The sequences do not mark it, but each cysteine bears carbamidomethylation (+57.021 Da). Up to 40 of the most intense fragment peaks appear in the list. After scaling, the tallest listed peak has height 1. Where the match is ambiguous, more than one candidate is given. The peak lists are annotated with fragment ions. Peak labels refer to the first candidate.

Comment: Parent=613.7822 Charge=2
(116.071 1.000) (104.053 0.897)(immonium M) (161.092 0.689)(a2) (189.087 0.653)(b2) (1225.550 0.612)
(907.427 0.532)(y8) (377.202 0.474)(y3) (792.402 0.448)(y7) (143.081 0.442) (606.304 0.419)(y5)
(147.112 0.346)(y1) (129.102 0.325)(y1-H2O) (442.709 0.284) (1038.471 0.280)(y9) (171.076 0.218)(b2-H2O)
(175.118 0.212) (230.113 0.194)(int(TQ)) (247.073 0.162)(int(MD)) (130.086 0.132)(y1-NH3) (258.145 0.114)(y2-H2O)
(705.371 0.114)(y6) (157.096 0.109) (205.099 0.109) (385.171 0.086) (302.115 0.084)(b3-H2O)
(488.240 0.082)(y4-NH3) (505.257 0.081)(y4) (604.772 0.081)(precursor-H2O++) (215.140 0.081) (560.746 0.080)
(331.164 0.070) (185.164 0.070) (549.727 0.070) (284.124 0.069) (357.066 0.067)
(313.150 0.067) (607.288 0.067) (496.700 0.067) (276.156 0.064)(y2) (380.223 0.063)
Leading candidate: STMDSVTQTEK
Confidence: 99%
Lower-ranked matches: n/a
Precursor error: +0.2 ppm; Cleavages seen: 9 of 10; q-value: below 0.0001; Observed mass: 1225.550 Da; Order not fixed by the main ion series: S1-T2

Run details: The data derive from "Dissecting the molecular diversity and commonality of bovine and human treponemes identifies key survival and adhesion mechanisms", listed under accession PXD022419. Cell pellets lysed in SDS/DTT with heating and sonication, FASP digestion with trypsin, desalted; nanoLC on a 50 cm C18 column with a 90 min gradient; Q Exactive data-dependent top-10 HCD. Sample conditions: material: cell pellet. Proteolysis: trypsin. Spectra were acquired on Q Exactive.